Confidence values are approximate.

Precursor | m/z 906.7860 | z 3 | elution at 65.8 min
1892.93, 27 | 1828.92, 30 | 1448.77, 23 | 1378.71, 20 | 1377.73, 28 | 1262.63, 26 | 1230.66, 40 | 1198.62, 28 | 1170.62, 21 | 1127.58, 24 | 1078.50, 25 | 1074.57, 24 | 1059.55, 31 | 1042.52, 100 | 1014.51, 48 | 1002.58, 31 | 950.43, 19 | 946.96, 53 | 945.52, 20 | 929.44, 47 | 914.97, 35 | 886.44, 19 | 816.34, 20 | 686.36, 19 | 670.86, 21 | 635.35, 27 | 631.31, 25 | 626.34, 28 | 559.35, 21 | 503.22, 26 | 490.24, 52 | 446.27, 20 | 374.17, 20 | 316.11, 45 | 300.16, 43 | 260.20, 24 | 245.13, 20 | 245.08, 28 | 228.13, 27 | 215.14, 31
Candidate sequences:
* LADEAGGLVPFEEKALQEALM(ox)PW(diox)R, 40%
Annotated peaks: 228.13 internal GGL; 300.16 b3; 316.11 internal ADE; 374.17 internal PFE; 490.24 y3; 503.22 internal PFEE; 631.31 internal PFEEK; 686.36 y5-CH4SO; 914.97 y15-CH4SO(2+); 946.96 y15(2+); 950.43 y7; 1078.50 y8; 1198.62 y10-CH4SO; 1262.63 y10; 1828.92 y15-CH4SO; 1892.93 y15

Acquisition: This sample is of Streptomyces peucetius subsp. caesius origin. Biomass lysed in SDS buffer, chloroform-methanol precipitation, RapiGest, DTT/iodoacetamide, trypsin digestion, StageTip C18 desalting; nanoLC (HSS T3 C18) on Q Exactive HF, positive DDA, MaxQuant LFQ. The proteins underwent trypsin digestion. Instrument used: Q Exactive HF. Fragmentation used: HCD.